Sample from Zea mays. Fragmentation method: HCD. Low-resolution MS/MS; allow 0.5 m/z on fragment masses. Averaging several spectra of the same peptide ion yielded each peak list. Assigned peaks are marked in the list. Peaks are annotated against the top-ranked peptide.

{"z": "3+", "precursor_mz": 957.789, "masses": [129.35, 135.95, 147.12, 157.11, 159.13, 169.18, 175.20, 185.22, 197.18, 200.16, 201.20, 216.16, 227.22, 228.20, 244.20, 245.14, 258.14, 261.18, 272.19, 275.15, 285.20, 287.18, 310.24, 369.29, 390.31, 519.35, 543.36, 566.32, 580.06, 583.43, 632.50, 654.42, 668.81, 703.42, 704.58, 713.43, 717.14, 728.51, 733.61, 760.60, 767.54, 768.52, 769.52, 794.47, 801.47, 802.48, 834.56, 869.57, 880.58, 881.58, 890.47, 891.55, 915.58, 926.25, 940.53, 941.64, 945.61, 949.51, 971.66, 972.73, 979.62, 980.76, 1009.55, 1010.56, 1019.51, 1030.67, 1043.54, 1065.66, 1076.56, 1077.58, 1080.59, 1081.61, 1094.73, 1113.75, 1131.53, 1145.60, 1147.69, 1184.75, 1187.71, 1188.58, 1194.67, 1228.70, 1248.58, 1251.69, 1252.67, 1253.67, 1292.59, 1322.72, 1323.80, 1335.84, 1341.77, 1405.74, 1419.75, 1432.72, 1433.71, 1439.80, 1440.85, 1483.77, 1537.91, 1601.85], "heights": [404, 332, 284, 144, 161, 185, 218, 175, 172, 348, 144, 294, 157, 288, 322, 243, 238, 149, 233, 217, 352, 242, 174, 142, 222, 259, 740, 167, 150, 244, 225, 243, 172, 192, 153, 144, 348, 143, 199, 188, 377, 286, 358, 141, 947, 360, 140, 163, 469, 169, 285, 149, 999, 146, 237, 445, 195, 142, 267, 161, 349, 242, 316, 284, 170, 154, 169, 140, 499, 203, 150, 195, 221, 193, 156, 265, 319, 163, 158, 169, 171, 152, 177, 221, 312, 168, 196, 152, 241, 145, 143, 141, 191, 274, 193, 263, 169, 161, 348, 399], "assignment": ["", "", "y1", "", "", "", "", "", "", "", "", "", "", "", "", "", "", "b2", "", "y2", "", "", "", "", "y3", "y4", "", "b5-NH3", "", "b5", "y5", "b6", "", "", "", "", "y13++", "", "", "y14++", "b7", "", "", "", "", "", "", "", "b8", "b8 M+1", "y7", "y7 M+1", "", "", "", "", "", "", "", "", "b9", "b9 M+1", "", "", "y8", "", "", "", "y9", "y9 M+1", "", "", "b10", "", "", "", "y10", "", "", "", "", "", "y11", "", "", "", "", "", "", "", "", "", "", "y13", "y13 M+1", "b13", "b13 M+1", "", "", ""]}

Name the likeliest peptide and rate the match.
FLGQHALIVDEESPSTAGEEEIEDQK 99%

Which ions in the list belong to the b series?
b2, b5, b6, b7, b8, b9, b10 and b13.

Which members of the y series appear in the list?
y1, y2, y3, y4, y5, y7, y8, y9, y10, y11, y13 and y14.

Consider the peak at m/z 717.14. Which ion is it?
The identity of the m/z 717.14 peak is y13++: the last 13 residues (PSTAGEEEIEDQK), charge 2+.